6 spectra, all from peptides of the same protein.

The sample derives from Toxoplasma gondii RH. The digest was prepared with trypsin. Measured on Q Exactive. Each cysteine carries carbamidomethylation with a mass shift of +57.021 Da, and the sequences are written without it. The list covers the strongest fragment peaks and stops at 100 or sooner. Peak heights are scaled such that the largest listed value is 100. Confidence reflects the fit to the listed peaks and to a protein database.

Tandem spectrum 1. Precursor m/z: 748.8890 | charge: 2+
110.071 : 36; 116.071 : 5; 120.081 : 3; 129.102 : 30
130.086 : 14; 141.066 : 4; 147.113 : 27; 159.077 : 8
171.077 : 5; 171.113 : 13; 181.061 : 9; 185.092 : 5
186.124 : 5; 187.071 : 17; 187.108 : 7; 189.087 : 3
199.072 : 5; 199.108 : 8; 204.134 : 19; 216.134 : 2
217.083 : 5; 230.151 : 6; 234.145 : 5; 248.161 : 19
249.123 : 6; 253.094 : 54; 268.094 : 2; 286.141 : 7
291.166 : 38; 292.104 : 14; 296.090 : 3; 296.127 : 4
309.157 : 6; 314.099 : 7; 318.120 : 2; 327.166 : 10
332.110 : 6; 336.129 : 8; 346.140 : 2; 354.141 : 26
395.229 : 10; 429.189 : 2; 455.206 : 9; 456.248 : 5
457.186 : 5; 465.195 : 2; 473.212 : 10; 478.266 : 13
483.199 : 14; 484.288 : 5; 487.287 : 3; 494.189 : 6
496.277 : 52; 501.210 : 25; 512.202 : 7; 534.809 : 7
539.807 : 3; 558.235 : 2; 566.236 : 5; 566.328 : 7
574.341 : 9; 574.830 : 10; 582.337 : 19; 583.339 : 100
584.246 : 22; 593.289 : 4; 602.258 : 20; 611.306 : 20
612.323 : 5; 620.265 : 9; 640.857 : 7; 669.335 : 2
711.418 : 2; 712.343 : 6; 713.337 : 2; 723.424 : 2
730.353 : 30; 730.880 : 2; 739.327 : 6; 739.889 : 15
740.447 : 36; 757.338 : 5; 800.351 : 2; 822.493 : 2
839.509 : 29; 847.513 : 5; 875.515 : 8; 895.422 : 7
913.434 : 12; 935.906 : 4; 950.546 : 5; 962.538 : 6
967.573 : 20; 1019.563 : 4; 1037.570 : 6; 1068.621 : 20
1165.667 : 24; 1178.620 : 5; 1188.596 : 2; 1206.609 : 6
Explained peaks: y1 +K at 147.113; y2 +G at 204.134; y3 +S at 291.166; y5 +PV at 487.287; y7 +RP at 740.447; y8 +V at 839.509; y9 +Q at 967.573; y9++ at 484.288; y10 +T at 1068.621; y10++ at 534.809; y11 +P at 1165.667; y11++ at 583.339; y12++ +D at 640.857; b2 +ES at 217.083; b3 +D at 332.110; b7 at 757.338; b8 +R at 913.434; b11 +PPV at 1206.609; y1-H2O at 129.102; y1-NH3 at 130.086; y2-H2O at 186.124; y2-NH3 at 187.108; y6-H2O at 566.328; y7-NH3 at 723.424; y8-NH3 at 822.493; y9-NH3 at 950.546; y11-H2O++ at 574.341; y11-NH3++ at 574.830; b2-H2O at 199.072; b3-H2O at 314.099; b5-H2O at 512.202; b7-H2O at 739.327; b8-H2O at 895.422; b11-H2O at 1188.596; a2 at 189.087; a11 at 1178.620; prec-H2O++ at 739.889; PT-CO internal at 171.113; PT internal at 199.108; PTQ-H2O internal at 309.157; PTQ internal at 327.166; PTQVR internal at 582.337
Ranking: {"ESDPTQVRPPVSGK": "99%"}

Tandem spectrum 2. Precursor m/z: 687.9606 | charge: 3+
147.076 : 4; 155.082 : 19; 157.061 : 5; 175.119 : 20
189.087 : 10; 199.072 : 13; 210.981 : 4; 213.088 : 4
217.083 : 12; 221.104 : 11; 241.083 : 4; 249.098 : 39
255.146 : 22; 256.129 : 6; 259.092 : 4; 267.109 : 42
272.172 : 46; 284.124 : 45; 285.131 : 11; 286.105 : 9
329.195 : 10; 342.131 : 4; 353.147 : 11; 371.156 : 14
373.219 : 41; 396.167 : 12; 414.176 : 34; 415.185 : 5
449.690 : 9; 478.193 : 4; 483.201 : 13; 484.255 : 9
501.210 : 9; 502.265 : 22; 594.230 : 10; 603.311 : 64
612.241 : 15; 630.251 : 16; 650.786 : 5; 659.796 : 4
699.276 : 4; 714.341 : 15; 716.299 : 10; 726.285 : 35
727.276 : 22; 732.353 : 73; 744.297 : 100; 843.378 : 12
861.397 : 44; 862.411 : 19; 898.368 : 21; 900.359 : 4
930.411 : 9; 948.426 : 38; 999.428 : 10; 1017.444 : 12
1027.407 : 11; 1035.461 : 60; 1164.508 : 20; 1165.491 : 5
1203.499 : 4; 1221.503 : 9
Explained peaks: y1 +R at 175.119; y2 +P at 272.172; y3 +T at 373.219; y4 +E at 502.265; y5 +T at 603.311; y6 +E at 732.353; y7 +E at 861.397; y8 +S at 948.426; y9 +S at 1035.461; y10 +E at 1164.508; y12++ +PG at 659.796; b2 +EH at 267.109; b3 +F at 414.176; b4 +S at 501.210; b5 +E at 630.251; b6 +N at 744.297; b8 +PG at 898.368; b8++ at 449.690; b9 +E at 1027.407; y2-NH3 at 255.146; y4-H2O at 484.255; y6-H2O at 714.341; y7-H2O at 843.378; y8-H2O at 930.411; y9-H2O at 1017.444; y12-H2O++ at 650.786; b2-H2O at 249.098; b3-H2O at 396.167; b4-H2O at 483.201; b5-H2O at 612.241; b6-H2O at 726.285; b6-NH3 at 727.276; a6 at 716.299; PG internal at 155.082; SE-CO internal at 189.087; SE-H2O internal at 199.072; SE internal at 217.083; EE-H2O internal at 241.083; EE internal at 259.092; PGE internal at 284.124; PGES internal at 371.156; FSEN internal at 478.193
Ranking: {"EHFSENPGESSEETETPR": "99%"}

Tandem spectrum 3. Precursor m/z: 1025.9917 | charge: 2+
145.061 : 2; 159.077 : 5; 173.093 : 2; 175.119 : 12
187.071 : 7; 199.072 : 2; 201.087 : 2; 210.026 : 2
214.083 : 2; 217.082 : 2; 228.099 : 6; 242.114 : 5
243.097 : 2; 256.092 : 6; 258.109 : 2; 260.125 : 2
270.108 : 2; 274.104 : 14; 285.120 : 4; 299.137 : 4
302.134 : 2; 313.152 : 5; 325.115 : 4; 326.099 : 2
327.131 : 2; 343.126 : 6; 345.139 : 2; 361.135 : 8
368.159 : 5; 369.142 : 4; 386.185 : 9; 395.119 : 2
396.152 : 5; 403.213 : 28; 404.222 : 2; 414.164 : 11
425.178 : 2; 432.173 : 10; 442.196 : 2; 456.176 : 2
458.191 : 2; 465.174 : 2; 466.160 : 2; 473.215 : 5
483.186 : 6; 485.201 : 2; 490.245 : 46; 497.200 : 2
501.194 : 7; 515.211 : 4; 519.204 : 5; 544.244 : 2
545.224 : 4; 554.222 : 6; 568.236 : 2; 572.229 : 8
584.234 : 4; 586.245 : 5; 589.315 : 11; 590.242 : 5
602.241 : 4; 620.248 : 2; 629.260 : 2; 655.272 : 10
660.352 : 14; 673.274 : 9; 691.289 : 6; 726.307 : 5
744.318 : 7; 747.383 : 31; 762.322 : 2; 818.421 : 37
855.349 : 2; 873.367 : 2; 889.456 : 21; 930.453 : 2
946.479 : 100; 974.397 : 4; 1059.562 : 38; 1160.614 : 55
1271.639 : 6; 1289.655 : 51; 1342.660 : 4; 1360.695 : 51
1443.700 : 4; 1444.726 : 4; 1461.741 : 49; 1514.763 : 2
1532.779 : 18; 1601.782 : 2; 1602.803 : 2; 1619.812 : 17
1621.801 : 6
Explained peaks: y1 +R at 175.119; y3 +PM at 403.213; y4 +S at 490.245; y5 +V at 589.315; y6 +A at 660.352; y7 +S at 747.383; y8 +A at 818.421; y9 +A at 889.456; y10 +G at 946.479; y11 +L at 1059.562; y12 +T at 1160.614; y13 +E at 1289.655; y14 +A at 1360.695; y15 +T at 1461.741; y16 +A at 1532.779; y17 +S at 1619.812; b2 +AS at 159.077; b5 +SGE at 432.173; b6 +S at 519.204; b7 +A at 590.242; b8 +T at 691.289; b9 +A at 762.322; y3-NH3 at 386.185; y4-NH3 at 473.215; y13-H2O at 1271.639; y15-NH3 at 1444.726; y16-H2O at 1514.763; b3-H2O at 228.099; b4-H2O at 285.120; b5-H2O at 414.164; b6-H2O at 501.194; b7-H2O at 572.229; b8-H2O at 673.274; b9-H2O at 744.318; b10-H2O at 873.367; SG internal at 145.061; AT internal at 173.093; GE internal at 187.071; ES-H2O internal at 199.072; AE internal at 201.087; ES internal at 217.082; SAT-H2O internal at 242.114; SGE-H2O internal at 256.092; SAT internal at 260.125; SGE internal at 274.104; TAE internal at 302.134; GESA internal at 345.139; SSGE internal at 361.135
Ranking: {"ASSGESATAETLGAASAVSPMR": "99%"}

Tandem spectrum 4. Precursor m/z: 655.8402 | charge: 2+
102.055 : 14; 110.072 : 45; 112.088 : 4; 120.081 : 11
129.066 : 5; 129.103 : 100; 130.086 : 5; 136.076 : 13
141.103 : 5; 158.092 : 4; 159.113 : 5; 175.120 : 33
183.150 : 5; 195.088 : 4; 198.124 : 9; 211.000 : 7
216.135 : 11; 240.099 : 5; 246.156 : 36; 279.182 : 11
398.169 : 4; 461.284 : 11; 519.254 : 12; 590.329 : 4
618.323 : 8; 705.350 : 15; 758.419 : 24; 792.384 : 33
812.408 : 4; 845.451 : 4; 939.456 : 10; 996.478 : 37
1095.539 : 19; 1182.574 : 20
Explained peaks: y1 +R at 175.120; y2 +A at 246.156; y5 +GSE at 519.254; y6 +V at 618.323; y7 +S at 705.350; y8 +S at 792.384; y9 +F at 939.456; y10 +G at 996.478; y11 +V at 1095.539; y12 +S at 1182.574; b2 +KS at 216.135; y1-NH3 at 158.092; b2-H2O at 198.124; immonium E at 102.055; immonium R-NH3 at 112.088; immonium F at 120.081
Ranking: {"KSVGFSSVGSEAR": "99%"}

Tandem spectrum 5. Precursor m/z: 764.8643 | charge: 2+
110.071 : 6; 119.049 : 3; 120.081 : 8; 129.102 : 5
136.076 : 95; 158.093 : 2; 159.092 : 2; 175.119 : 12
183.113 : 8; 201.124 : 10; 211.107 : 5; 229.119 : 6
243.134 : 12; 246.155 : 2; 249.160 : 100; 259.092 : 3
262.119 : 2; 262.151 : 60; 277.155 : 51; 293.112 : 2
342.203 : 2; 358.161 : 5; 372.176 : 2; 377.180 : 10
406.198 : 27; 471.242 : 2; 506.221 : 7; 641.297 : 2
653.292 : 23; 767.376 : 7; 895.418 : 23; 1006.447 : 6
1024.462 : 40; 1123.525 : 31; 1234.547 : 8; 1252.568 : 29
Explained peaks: y1 +R at 175.119; y2 +S at 262.151; y3 +D at 377.180; y4 +E at 506.221; y5 +F at 653.292; y7 +EL at 895.418; y8 +E at 1024.462; y9 +V at 1123.525; y10 +E at 1252.568; b2 +YL at 277.155; b3 +E at 406.198; y1-NH3 at 158.093; y8-H2O at 1006.447; a2 at 249.160; EV-CO internal at 201.124; EV-H2O internal at 211.107; EV internal at 229.119; LE internal at 243.134; EE internal at 259.092; LEV internal at 342.203; EVE internal at 358.161; EEL internal at 372.176; LEVE internal at 471.242; immonium F at 120.081; immonium Y at 136.076
Ranking: {"YLEVEELFEDSR": "99%"}

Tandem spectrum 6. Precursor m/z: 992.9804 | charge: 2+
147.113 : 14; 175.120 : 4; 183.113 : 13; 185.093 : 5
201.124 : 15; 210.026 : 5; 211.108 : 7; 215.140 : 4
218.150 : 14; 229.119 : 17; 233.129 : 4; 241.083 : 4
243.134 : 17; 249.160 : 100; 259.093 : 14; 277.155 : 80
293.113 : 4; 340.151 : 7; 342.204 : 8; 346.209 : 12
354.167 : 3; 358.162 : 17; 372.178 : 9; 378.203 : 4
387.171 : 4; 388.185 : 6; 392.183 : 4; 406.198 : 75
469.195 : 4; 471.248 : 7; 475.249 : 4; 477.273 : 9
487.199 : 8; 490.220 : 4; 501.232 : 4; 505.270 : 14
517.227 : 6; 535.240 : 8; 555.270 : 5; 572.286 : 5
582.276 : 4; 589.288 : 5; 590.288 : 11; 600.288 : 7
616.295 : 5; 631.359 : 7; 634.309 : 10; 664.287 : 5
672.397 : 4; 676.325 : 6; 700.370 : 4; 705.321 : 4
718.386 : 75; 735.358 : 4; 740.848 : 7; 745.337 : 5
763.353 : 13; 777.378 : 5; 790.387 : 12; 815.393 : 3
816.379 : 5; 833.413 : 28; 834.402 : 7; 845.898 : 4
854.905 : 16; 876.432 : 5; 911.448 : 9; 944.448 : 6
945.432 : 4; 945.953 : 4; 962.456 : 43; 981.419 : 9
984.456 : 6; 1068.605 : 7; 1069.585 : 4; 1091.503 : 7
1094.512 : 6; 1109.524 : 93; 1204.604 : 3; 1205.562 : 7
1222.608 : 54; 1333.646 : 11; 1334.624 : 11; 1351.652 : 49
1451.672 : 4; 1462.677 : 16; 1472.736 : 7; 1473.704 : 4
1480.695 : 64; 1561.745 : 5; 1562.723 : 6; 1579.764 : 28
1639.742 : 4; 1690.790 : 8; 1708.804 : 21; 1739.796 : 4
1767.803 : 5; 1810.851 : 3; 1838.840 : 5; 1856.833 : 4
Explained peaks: y1 +K at 147.113; y2 +A at 218.150; y4 +GA at 346.209; y5 +E at 475.249; y6 +R at 631.359; y7 +S at 718.386; y8 +D at 833.413; y9 +E at 962.456; y10 +F at 1109.524; y10++ at 555.270; y11 +L at 1222.608; y12 +E at 1351.652; y12++ at 676.325; y13 +E at 1480.695; y13++ at 740.848; y14 +V at 1579.764; y14++ at 790.387; y15 +E at 1708.804; y15++ at 854.905; y16++ +L at 911.448; b2 +YL at 277.155; b3 +E at 406.198; b4 +V at 505.270; b5 +E at 634.309; b6 +E at 763.353; b7 +L at 876.432; b13 at 1639.742; b15 +GA at 1767.803; b16 +A at 1838.840; y2-NH3 at 201.124; y7-H2O at 700.370; y8-NH3 at 816.379; y9-H2O at 944.448; y9-NH3 at 945.432; y11-H2O at 1204.604; y12-H2O at 1333.646; y12-NH3 at 1334.624; y13-H2O at 1462.677; y14-H2O at 1561.745; y14-NH3 at 1562.723; y15-H2O at 1690.790; y15-H2O++ at 845.898; b3-H2O at 388.185; b5-H2O at 616.295; b6-H2O at 745.337; a2 at 249.160; a3 at 378.203; a4 at 477.273; a6 at 735.358; a16 at 1810.851; EV-H2O internal at 211.108; LE-CO internal at 215.140; EV internal at 229.119; EE-H2O internal at 241.083; LE internal at 243.134; EE internal at 259.093; EVE-H2O internal at 340.151; LEV internal at 342.204; EEL-H2O internal at 354.167; EVE internal at 358.162; EEL internal at 372.178; LEVE internal at 471.248
Ranking: {"YLEVEELFEDSREGAAK": "99%"}

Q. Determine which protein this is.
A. Acetyl-coA carboxylase (BN1205_071180, V4YZX5).